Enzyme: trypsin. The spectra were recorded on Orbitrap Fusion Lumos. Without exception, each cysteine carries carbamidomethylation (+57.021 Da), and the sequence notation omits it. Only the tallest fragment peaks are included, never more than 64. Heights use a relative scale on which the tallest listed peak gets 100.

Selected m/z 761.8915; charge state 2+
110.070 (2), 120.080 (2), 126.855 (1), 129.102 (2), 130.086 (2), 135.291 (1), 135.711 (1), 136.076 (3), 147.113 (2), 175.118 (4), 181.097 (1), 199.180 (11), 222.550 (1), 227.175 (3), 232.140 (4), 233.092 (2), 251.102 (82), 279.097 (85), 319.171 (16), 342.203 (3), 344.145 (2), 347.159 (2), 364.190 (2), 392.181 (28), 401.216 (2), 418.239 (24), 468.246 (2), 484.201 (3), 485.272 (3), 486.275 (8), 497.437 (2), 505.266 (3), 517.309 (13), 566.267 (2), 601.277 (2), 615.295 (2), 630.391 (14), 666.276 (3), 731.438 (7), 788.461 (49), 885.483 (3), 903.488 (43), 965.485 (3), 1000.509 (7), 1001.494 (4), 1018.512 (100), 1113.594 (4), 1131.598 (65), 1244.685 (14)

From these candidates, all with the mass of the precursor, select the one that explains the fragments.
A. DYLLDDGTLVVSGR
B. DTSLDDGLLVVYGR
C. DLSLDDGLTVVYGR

A, sequence DYLLDDGTLVVSGR. Match counts for b and y ions: 15 for A, 2 for B and 2 for C.

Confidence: 0.99
Annotated peaks:
136.076 → immonium Y
175.118 → y1
199.180 → internal LL-CO
227.175 → internal LL
232.140 → y2
251.102 → a2
279.097 → b2
319.171 → y3
342.203 → internal LLD
344.145 → internal LDD
364.190 → a3
392.181 → b3
401.216 → y4-NH3
418.239 → y4
505.266 → b4
517.309 → y5
630.391 → y6
731.438 → y7
788.461 → y8
885.483 → y9-H2O
903.488 → y9
1000.509 → y10-H2O
1001.494 → y10-NH3
1018.512 → y10
1113.594 → y11-H2O
1131.598 → y11
1244.685 → y12